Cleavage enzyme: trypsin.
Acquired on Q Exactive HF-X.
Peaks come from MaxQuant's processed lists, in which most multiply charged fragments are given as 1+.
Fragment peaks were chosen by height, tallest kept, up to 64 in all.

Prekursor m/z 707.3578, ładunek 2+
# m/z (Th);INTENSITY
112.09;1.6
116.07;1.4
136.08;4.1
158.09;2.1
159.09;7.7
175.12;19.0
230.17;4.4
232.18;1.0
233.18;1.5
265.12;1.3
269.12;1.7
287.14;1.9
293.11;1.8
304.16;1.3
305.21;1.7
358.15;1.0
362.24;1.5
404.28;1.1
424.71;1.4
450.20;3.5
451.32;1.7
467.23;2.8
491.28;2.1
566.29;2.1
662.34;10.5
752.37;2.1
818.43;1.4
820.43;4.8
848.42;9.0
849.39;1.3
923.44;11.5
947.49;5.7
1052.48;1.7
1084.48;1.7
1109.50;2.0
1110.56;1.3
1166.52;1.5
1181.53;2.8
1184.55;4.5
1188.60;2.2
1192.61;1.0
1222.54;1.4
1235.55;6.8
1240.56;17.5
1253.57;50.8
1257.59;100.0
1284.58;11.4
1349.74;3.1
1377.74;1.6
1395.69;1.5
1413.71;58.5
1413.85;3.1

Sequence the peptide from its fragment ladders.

Neutral mass 1412.701 Da (precursor m/z 707.3578, 2+).

y series | from C-terminus | start H2O + H+ (19.018):
y1 175.12: +156.10 = R
y2 304.16: +129.04 = E
y3 467.23: +163.07 = Y
y4 566.29: +99.06 = V
y5 752.37: +186.08 = W
y7 923.44: +171.07 = a mass that would fit G + N
y8 1052.48: +129.04 = E
Final y -> MH+: 361.23 = G with the terminal +304.21

b ions read from the N-terminal end; the starting point is a proton (1.007):
b1 362.24: +361.23 = G with the terminal +304.21
b2 491.28: +129.04 = E
b4 662.34: +171.06 = a mass that would fit G + N
b5 848.42: +186.08 = W
b6 947.49: +99.07 = V
b7 1110.56: +163.07 = Y
End of the b ladder to MH+ - H2O: 285.14 = a mass that would fit E + R, or V + W

Putting the steps together: (tmtpro)-GE{171.06}WVYER. This is not a full sequence.

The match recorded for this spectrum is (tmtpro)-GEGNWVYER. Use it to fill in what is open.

171.06 Da is GN, whose residues add up to 171.064.
The peptide's calculated mass is 1412.701 Da.

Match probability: 99%
Annotated peaks:
112.09,Imm-R-NH3
136.08,Imm-Y
158.09,y1-NH3
159.09,Imm-W
175.12,y1
287.14,y2-NH3
304.16,y2
305.21,whole tag
358.15,internal-GNW
362.24,b1
450.20,y3-NH3
467.23,y3
491.28,b2
566.29,y4
662.34,b4
752.37,y5
820.43,a5
848.42,b5
849.39,y6-NH3
923.44,y7
947.49,b6
1052.48,y8
1110.56,b7
1413.71,prec